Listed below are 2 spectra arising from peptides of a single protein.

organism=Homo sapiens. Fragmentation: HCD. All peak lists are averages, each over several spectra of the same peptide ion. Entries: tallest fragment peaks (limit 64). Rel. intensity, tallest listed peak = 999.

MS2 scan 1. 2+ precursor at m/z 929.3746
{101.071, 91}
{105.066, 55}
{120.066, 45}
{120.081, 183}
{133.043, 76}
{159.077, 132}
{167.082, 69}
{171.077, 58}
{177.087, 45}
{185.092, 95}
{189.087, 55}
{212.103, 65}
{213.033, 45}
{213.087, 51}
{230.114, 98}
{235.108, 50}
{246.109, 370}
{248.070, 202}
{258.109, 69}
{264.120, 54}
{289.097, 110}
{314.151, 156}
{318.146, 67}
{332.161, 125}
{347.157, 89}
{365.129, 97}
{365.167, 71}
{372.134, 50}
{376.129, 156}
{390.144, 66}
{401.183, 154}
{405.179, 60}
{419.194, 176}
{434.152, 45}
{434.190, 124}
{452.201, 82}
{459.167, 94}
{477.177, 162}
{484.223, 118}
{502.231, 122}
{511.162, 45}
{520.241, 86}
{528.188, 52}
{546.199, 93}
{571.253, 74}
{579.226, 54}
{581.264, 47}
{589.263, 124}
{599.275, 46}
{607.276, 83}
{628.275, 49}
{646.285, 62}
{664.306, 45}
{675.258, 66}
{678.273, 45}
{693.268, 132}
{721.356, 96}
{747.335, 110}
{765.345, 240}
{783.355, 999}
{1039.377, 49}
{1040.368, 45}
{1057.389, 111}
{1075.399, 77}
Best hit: SC(+57.02)QTSFC(+57.02)GFPSFSTSGT
Est. probability: 99%
Matched peaks: 101.071: imm. Q, 120.066: y1, 120.081: imm. F, 133.043: imm. C(cam), 159.077: y2-H2O, 167.082: internal PS-H2O, 171.077: internal TS-H2O, 177.087: y2, 185.092: internal PS, 189.087: internal TS, 212.103: internal QT-H2O, 230.114: internal QT, 235.108: internal SF, 246.109: y3-H2O, 248.070: b2, 264.120: y3, 289.097: internal C(+57.02)Q, 314.151: internal FPS-H2O, 332.161: internal FPS, 347.157: y4-H2O, 365.129: internal FC(+57.02)G, 365.167: y4, 372.134: internal C(+57.02)QT-H2O, 376.129: b3, 390.144: internal C(+57.02)QT, 419.194: internal PSFS, 434.190: y5-H2O, 452.201: y5, 459.167: b4-H2O, 477.177: b4, 520.241: internal PSFST, 546.199: b5-H2O, 581.264: y6-H2O, 607.276: internal PSFSTS, 693.268: b6-H2O, 765.345: y8-H2O, 783.355: y8, 1057.389: b9-H2O, 1075.399: b9

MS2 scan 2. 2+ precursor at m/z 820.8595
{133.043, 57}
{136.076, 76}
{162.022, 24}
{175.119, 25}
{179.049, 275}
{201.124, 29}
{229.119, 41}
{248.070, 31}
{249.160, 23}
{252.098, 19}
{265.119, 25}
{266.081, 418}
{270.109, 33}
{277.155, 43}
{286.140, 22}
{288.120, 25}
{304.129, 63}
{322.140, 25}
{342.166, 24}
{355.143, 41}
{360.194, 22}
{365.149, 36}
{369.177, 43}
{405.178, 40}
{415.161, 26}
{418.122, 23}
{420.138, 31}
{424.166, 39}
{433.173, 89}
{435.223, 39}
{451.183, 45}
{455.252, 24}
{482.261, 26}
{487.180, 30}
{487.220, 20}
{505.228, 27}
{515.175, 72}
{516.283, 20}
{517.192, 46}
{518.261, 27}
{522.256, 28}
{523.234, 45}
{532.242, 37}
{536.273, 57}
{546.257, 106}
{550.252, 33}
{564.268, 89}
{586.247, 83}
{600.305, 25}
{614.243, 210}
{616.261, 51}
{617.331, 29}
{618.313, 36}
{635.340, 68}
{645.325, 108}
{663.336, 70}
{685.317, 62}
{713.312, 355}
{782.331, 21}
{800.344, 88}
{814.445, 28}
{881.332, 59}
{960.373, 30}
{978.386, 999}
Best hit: VEGTYLPPC(+57.02)C(+57.02)VVSC(+57.02)
Est. probability: 99%
Matched peaks: 133.043: imm. C(cam), 136.076: imm. Y, 179.049: y1, 201.124: a2, 229.119: b2, 248.070: y2-H2O, 249.160: internal YL-CO, 265.119: internal TY, 266.081: y2, 270.109: internal EGT-H2O, 277.155: internal YL, 286.140: b3, 288.120: internal EGT, 304.129: internal GTY-H2O, 322.140: internal GTY, 355.143: internal PPC(+57.02), 365.149: y3, 369.177: b4-H2O, 418.122: internal PC(+57.02)C(+57.02), 420.138: internal C(+57.02)C(+57.02)V, 435.223: internal GTYL, 451.183: internal EGTY, 515.175: internal PPC(+57.02)C(+57.02), 517.192: internal PC(+57.02)C(+57.02)V, 522.256: a5, 532.242: b5-H2O, 550.252: b5, 614.243: internal PPC(+57.02)C(+57.02)V, 616.261: internal PC(+57.02)C(+57.02)VV, 635.340: a6, 645.325: b6-H2O, 663.336: b6, 713.312: internal PPC(+57.02)C(+57.02)VV, 881.332: y7, 960.373: y8-H2O, 978.386: y8

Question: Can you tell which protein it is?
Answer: Keratin-associated protein 1-5 (KRTAP1-5, Q9BYS1).

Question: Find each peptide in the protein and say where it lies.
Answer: SCQTSFCGFPSFSTSGT (39-55), VEGTYLPPCCVVSC (125-138).

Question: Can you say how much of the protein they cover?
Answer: Residues covered: 31; residues in the protein: 174; coverage: 18%.